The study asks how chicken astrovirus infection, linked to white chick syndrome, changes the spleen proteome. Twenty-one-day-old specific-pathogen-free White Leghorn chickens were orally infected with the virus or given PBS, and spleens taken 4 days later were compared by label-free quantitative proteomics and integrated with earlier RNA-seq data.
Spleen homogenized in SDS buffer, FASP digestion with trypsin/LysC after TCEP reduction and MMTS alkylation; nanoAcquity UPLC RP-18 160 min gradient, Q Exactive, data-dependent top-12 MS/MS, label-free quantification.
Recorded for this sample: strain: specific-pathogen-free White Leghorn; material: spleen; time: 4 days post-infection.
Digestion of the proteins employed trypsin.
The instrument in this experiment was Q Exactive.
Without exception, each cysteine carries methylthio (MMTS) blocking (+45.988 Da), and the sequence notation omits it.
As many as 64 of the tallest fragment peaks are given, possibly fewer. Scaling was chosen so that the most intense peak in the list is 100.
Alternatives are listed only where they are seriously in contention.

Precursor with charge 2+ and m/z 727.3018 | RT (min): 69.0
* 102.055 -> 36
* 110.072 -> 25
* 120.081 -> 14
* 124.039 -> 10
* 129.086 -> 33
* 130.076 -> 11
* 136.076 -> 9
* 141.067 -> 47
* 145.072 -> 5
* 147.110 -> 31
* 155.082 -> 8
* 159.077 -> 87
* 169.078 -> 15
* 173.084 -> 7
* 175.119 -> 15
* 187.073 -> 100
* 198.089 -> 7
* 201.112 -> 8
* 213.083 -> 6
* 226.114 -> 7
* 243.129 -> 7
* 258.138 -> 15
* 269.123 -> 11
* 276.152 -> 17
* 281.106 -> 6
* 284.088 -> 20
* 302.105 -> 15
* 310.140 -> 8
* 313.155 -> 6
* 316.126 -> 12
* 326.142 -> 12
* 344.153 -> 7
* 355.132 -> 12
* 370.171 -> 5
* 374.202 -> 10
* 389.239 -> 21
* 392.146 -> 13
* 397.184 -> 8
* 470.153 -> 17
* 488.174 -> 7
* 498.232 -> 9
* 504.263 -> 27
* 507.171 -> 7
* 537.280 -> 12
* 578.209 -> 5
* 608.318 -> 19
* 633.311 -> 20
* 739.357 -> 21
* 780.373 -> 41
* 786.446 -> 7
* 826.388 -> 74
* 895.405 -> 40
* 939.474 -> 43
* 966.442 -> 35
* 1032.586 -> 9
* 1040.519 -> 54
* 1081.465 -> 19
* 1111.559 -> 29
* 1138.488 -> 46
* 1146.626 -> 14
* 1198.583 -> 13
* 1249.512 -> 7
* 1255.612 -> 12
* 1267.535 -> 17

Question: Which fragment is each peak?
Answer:
y1 147.110
y2 276.152
y3 389.239
y4 504.263
y5 633.311
y6 780.373
y7 895.405
y8 966.442
y9 1081.465
y10 1138.488
y11 1267.535
b2 187.073
y11-H2O 1249.512
b5-H2O 470.153
a2 159.077
int. DFE 392.146
int. DFED 507.171
imm(E) 102.055
imm(F) 120.081

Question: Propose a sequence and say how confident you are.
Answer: GEEGDADFEDLEK [0.99]
Apparently also in the isolation window: AGAGSATLSMAYAGAR, 2+, precursor 727.86. Ions: y1 175.119, y5 537.280, y6 608.318, y7 739.357, y8 826.388, y9 939.474, y10 1040.519, y11 1111.559, y12 1198.583, y13 1255.612